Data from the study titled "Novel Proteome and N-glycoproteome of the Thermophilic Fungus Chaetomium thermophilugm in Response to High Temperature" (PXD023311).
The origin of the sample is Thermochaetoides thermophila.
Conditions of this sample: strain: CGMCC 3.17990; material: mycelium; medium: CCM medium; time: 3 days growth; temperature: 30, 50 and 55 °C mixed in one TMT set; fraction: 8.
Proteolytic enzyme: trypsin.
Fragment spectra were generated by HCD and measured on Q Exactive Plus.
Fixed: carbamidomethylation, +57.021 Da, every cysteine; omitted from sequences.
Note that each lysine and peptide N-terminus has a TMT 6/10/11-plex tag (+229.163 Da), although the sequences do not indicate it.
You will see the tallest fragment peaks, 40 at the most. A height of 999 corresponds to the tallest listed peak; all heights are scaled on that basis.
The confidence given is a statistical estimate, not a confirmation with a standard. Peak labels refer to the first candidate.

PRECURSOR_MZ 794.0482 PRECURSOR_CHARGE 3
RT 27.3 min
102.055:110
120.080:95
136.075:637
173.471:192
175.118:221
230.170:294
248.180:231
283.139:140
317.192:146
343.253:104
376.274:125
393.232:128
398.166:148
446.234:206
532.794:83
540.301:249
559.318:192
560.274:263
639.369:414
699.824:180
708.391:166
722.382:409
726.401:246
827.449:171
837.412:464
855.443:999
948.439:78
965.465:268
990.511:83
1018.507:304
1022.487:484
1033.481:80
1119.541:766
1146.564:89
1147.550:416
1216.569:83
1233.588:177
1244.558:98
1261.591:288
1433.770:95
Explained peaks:
- immonium E, 102.055
- immonium F, 120.080
- immonium Y, 136.075
- y1, 175.118
- tag ion, 230.170
- int(PGQ), 283.139
- y3, 317.192
- b1, 393.232
- int(ENPG), 398.166
- y4, 446.234
- b2, 540.301
- y5, 559.318
- y10 2+, 560.274
- b3, 639.369
- b4-H2O, 708.391
- y6, 722.382
- b4, 726.401
- a5, 827.449
- y7, 837.412
- b5, 855.443
- y8-NH3, 948.439
- y8, 965.465
- a6, 990.511
- b6, 1018.507
- y9, 1022.487
- y10, 1119.541
- b7, 1147.550
- y11, 1233.588
- b8-NH3, 1244.558
- b8, 1261.591
Proposed sequence: YFVSEYENPGQDYIEAAR
Conf.: confident, 99%
Modified residues: only the fixed ones | Molecular formula: C105[13C]4H155N24[15N]O35 | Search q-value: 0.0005 | Taxon: Chaetomium thermophilum | Measured neutral mass: 2379.123 Da | Residues the ladder does not order: none